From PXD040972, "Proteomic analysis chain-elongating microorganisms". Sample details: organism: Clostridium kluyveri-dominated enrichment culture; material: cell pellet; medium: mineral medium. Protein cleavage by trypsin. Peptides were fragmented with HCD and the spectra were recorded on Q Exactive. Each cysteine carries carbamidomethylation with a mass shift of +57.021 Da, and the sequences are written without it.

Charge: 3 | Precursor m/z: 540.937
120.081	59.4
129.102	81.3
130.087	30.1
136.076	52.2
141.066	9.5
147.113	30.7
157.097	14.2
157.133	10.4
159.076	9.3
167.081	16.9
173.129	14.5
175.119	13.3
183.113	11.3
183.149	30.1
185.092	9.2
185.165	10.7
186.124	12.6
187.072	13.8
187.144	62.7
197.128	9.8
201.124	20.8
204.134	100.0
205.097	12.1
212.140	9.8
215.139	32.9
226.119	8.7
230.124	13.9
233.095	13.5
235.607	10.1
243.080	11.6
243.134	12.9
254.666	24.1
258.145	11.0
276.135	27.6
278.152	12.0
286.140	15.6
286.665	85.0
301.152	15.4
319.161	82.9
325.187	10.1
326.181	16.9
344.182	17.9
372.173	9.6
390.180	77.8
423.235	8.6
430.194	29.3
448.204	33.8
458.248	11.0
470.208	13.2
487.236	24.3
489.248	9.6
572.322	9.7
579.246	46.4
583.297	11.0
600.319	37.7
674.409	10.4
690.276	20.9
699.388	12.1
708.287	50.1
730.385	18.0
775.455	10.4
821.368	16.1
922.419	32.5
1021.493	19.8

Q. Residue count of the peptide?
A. It contains 14 residues.

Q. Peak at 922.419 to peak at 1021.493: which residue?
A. The spacing comes out at 99.074. That corresponds to valine (V), residue mass 99.068.

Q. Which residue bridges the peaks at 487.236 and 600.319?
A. The peaks are 113.083 apart, matching leucine or isoleucine (L/I) with residue mass 113.084.

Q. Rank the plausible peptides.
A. M(+15.99)KNPIVTIEMEN(+0.98)GK
Match confidence: firm
Runners-up: none in contention

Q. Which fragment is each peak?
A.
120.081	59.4 none
129.102	81.3 y_1-H2O
130.087	30.1 y_1-NH3
136.076	52.2 none
141.066	9.5 none
147.113	30.7 y_1
157.097	14.2 none
157.133	10.4 none
159.076	9.3 none
167.081	16.9 none
173.129	14.5 int VT-CO
175.119	13.3 none
183.113	11.3 int VT-H2O
183.149	30.1 none
185.092	9.2 none
185.165	10.7 none
186.124	12.6 y_2-H2O
187.072	13.8 none
187.144	62.7 int TI-CO
197.128	9.8 int TI-H2O
201.124	20.8 int VT
204.134	100.0 y_2
205.097	12.1 none
212.140	9.8 b_2-CH4SO
215.139	32.9 int TI
226.119	8.7 none
230.124	13.9 none
233.095	13.5 none
235.607	10.1 b_4-NH3(2+)
243.080	11.6 none
243.134	12.9 int IE
254.666	24.1 none
258.145	11.0 none
276.135	27.6 b_2
278.152	12.0 none
286.140	15.6 none
286.665	85.0 none
301.152	15.4 y_3-H2O
319.161	82.9 y_3
325.187	10.1 int NPI
326.181	16.9 b_3-CH4SO
344.182	17.9 int TIE
372.173	9.6 b_3-H2O
390.180	77.8 b_3
423.235	8.6 b_4-CH4SO
430.194	29.3 y_4-H2O
448.204	33.8 y_4
458.248	11.0 none
470.208	13.2 b_4-NH3
487.236	24.3 b_4
489.248	9.6 none
572.322	9.7 a_5
579.246	46.4 y_5
583.297	11.0 b_5-NH3
600.319	37.7 b_5
674.409	10.4 none
690.276	20.9 y_6-H2O
699.388	12.1 b_6
708.287	50.1 y_6
730.385	18.0 none
775.455	10.4 none
821.368	16.1 y_7
922.419	32.5 y_8
1021.493	19.8 y_9

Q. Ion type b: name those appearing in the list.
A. b2, b3, b4, b5 and b6.

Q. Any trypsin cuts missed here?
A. 1 in total, after K2.

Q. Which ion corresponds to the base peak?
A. The ion at m/z 204.134 is y_2, corresponding to the last 2 residues (GK), charge 1+.